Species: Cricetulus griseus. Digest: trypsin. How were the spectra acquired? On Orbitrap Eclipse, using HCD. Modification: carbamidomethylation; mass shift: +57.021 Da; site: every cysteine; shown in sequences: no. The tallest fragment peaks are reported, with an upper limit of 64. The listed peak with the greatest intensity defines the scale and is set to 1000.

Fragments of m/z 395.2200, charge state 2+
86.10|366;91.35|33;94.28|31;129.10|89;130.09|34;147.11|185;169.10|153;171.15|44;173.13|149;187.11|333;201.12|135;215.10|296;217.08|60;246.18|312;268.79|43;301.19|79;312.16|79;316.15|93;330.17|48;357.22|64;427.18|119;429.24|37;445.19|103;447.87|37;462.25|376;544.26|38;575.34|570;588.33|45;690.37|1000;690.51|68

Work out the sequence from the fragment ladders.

The neutral mass calculated from the precursor m/z 395.2200 and charge 2+ is 788.425 Da.

Take water plus a proton (19.018) as the start and read the y series from the C-terminus:
y1 147.11: +128.09 = K
y2 246.18: +99.07 = V
y4 462.25: +216.07 = possibly D + T, or E + S
y5 575.34: +113.09 = L/I
y6 690.37: +115.03 = D
Remainder from the last y ion to MH+: 99.06 = V

From the N-terminus, the b series, with one proton (1.007) as its origin:
b2 215.10: +214.09 = possibly D + V
b? 544.26: +329.16 = an unread stretch
Last b -> MH+ - H2O (whole peptide): 227.16 = possibly K + V

From these steps alone: VDL(216.07 Da)VK. L stands for leucine or isoleucine, which have the same mass.

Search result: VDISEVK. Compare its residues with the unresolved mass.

216.07 Da is SE, whose residues add up to 216.075.
The peptide's calculated mass is 788.428 Da.

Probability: 0.99
Peaks accounted for: 147.11 y1 | 246.18 y2 | 462.25 y4 | 575.34 y5 | 690.37 y6 | 215.10 b2 | 544.26 b5 | 129.10 y1-H2O | 130.09 y1-NH3 | 357.22 y3-H2O | 187.11 a2 | 173.13 int IS-CO | 201.12 int IS | 217.08 int SE | 312.16 int ISE-H2O | 316.15 int DIS | 330.17 int ISE | 445.19 int DISE | 86.10 imm(L/I)